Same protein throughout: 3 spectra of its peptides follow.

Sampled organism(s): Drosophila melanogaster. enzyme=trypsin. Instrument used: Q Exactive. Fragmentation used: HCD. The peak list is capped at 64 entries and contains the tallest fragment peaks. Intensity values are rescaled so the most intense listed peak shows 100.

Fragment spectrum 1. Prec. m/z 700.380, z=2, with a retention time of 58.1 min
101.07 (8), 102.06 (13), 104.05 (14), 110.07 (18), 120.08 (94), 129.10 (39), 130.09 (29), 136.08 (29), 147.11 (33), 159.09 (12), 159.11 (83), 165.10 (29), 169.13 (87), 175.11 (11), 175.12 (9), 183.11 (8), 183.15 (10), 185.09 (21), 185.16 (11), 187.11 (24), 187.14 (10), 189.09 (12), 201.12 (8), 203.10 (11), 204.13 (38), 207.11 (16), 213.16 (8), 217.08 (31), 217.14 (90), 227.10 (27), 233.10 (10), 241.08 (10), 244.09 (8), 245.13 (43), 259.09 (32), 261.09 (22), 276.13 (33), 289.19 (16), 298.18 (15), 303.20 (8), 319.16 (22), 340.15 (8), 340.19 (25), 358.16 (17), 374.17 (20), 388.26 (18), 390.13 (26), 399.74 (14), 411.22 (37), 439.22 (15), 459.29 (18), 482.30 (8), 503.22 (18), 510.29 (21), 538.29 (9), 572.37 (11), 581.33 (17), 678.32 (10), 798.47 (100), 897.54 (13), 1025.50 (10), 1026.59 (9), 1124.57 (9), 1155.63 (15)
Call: LMEEVPEIAVAAK
Conf.: confident, 99%
Explained peaks:
101.07 8 ?
102.06 13 E immonium
104.05 14 M immonium
110.07 18 ?
120.08 94 ?
129.10 39 y1-H2O
130.09 29 y1-NH3
136.08 29 ?
147.11 33 y1
159.09 12 ?
159.11 83 ?
165.10 29 ?
169.13 87 ?
175.11 11 ?
175.12 9 ?
183.11 8 ?
183.15 10 ?
185.09 21 ?
185.16 11 ?
187.11 24 ?
187.14 10 ?
189.09 12 ?
201.12 8 y2-NH3
203.10 11 ?
204.13 38 ?
207.11 16 ?
213.16 8 ?
217.08 31 ?
217.14 90 a2
227.10 27 ?
233.10 10 ?
241.08 10 ?
244.09 8 ?
245.13 43 b2
259.09 32 ?
261.09 22 ?
276.13 33 ?
289.19 16 y3
298.18 15 ?
303.20 8 ?
319.16 22 ?
340.15 8 int(EEV-H2O)
340.19 25 int(PEI)
358.16 17 int(EEV)
374.17 20 b3
388.26 18 y4
390.13 26 int(MEE)
399.74 14 y8++
411.22 37 int(PEIA)
439.22 15 ?
459.29 18 y5
482.30 8 ?
503.22 18 b4
510.29 21 int(PEIAV)
538.29 9 ?
572.37 11 y6
581.33 17 int(PEIAVA)
678.32 10 ?
798.47 100 y8
897.54 13 y9
1025.50 10 ?
1026.59 9 y10
1124.57 9 ?
1155.63 15 y11

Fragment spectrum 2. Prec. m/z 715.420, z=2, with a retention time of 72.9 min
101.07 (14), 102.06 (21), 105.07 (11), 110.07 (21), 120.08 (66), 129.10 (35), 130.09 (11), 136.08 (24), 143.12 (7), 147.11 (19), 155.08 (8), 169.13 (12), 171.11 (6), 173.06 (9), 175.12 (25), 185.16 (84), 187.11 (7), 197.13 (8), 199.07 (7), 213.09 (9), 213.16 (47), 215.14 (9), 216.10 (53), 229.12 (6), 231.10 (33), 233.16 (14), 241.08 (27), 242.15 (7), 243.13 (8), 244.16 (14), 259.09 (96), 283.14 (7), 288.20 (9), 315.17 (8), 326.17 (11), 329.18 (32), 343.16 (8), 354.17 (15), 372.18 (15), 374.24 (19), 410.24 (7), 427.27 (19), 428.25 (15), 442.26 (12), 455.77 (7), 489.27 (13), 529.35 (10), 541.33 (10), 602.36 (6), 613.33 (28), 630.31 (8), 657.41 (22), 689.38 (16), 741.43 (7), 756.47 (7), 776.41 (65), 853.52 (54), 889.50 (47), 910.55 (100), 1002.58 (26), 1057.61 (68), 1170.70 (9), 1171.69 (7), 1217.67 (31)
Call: IVSQLISSLDNLK
Conf.: fairly confident, 90%
Explained peaks:
101.07 14 Q immonium
102.06 21 ?
105.07 11 ?
110.07 21 ?
120.08 66 ?
129.10 35 y1-H2O
130.09 11 y1-NH3
136.08 24 ?
143.12 7 ?
147.11 19 y1
155.08 8 ?
169.13 12 ?
171.11 6 ?
173.06 9 ?
175.12 25 ?
185.16 84 a2
187.11 7 ?
197.13 8 ?
199.07 7 ?
213.09 9 ?
213.16 47 b2
215.14 9 ?
216.10 53 ?
229.12 6 ?
231.10 33 ?
233.16 14 ?
241.08 27 ?
242.15 7 ?
243.13 8 ?
244.16 14 ?
259.09 96 ?
283.14 7 ?
288.20 9 ?
315.17 8 int(VSQ)
326.17 11 ?
329.18 32 int(SQL)
343.16 8 int(LDN)
354.17 15 ?
372.18 15 ?
374.24 19 y3
410.24 7 b4-H2O
427.27 19 ?
428.25 15 b4
442.26 12 int(SQLI)
455.77 7 ?
489.27 13 y4
529.35 10 ?
541.33 10 b5
602.36 6 ?
613.33 28 ?
630.31 8 ?
657.41 22 ?
689.38 16 y6
741.43 7 ?
756.47 7 ?
776.41 65 y7
853.52 54 ?
889.50 47 y8
910.55 100 ?
1002.58 26 y9
1057.61 68 ?
1170.70 9 ?
1171.69 7 ?
1217.67 31 y11

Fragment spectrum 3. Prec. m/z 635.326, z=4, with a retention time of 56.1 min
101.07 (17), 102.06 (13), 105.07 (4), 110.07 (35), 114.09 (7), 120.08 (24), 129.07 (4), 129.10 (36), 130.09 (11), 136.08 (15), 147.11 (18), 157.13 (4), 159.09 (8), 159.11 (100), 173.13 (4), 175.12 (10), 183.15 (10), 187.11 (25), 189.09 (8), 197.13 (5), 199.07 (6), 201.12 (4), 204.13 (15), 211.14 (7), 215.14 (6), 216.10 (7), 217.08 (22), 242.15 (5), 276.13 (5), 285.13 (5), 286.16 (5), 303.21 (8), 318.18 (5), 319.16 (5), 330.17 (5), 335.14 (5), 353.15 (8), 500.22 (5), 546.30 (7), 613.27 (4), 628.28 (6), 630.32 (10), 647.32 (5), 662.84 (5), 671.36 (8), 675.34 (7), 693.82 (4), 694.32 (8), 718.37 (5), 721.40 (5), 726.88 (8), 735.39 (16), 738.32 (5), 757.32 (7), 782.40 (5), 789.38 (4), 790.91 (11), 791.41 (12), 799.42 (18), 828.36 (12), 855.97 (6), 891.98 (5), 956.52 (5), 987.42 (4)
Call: SQHFQEALQQLRPSVNEQDRK
Conf.: confident, 99%
Explained peaks:
101.07 17 Q immonium
102.06 13 E immonium
105.07 4 ?
110.07 35 H immonium
114.09 7 ?
120.08 24 F immonium
129.07 4 ?
129.10 36 y1-H2O
130.09 11 y1-NH3
136.08 15 ?
147.11 18 y1
157.13 4 ?
159.09 8 ?
159.11 100 ?
173.13 4 ?
175.12 10 ?
183.15 10 ?
187.11 25 ?
189.09 8 ?
197.13 5 ?
199.07 6 b2-NH3
201.12 4 ?
204.13 15 ?
211.14 7 ?
215.14 6 ?
216.10 7 b2
217.08 22 ?
242.15 5 ?
276.13 5 ?
285.13 5 ?
286.16 5 ?
303.21 8 y2
318.18 5 ?
319.16 5 ?
330.17 5 ?
335.14 5 b3-H2O
353.15 8 b3
500.22 5 b4
546.30 7 y4
613.27 4 ?
628.28 6 b5
630.32 10 ?
647.32 5 b11-NH3++
662.84 5 ?
671.36 8 y11++
675.34 7 y5
693.82 4 ?
694.32 8 ?
718.37 5 ?
721.40 5 ?
726.88 8 y12-NH3++
735.39 16 y12++
738.32 5 ?
757.32 7 b6
782.40 5 b13++
789.38 4 y6
790.91 11 y13-NH3++
791.41 12 y13-NH3++ isotope
799.42 18 y13++
828.36 12 b7
855.97 6 y14++
891.98 5 ?
956.52 5 ?
987.42 4 ?

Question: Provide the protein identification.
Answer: Smallminded, isoform A (smid, Q9VS62).

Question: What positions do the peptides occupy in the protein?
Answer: LMEEVPEIAVAAK (162-174), IVSQLISSLDNLK (370-382), SQHFQEALQQLRPSVNEQDRK (904-924).

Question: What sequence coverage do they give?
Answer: A total of 47 of 944 residues (5%).